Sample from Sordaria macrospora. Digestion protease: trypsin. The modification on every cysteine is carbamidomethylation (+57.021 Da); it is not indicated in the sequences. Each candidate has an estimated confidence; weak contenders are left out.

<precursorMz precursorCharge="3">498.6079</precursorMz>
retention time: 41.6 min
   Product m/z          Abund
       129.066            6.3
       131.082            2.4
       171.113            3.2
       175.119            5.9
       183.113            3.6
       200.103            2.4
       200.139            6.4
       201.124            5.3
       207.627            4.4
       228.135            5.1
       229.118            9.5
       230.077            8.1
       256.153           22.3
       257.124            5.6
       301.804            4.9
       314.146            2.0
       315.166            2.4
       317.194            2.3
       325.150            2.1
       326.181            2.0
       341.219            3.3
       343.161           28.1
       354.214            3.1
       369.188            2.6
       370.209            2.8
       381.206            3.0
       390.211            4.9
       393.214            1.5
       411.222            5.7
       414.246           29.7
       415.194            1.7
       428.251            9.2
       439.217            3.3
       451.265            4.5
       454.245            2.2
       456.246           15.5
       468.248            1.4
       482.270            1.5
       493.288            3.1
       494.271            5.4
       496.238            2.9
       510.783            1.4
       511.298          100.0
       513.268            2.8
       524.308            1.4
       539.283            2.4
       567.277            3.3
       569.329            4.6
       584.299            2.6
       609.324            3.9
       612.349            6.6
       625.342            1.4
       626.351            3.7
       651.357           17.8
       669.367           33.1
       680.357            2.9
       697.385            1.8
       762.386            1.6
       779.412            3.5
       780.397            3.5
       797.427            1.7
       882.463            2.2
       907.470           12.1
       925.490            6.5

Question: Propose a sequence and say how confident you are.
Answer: IDNLIGAQGTPPAAR - high

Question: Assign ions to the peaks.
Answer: 511.298 [y5]; 669.367 [y7]; 414.246 [y4]; 343.161 [b3]; 256.153 [y5 2+]; 651.357 [y7-H2O]; 456.246 [b4]; 907.470 [y10-H2O]; 229.118 [b2]; 428.251 [a4]; 230.077 [int DN]; 612.349 [y6]; 925.490 [y10]; 200.139 [int NL-CO]; 129.066 [int GA]; 175.119 [y1]; 257.124 [int GAQ]; 494.271 [y5-NH3]; 201.124 [a2]; 228.135 [int NL]; 390.211 [y8-H2O 2+]; 569.329 [b5]; 207.627 [y4 2+]; 609.324 [b6-NH3]; 626.351 [b6]; 780.397 [y8-NH3]; 779.412 [y8-H2O]; 341.219 [int NLI]; 439.217 [b4-NH3]; 171.113 [int IG]; 680.357 [b7-NH3]; 370.209 [int IGAQ]; 200.103 [int AQ]; 315.166 [a3]; 317.194 [y3]; 882.463 [b9]; 454.245 [y10-H2O 2+]; 325.150 [b3-H2O]; 326.181 [y7-H2O 2+]; 314.146 [int GAQG]; 697.385 [b7]; 797.427 [y8]; 510.783 [y11-H2O 2+]

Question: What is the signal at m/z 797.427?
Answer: m/z 797.427 represents y8, namely the last 8 residues (QGTPPAAR), charge 1+.

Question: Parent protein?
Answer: Nucleoporin POM33 (SMACR_00774, A0A8S8ZVA8), residues 239 to 253.

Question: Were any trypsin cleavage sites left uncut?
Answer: Zero.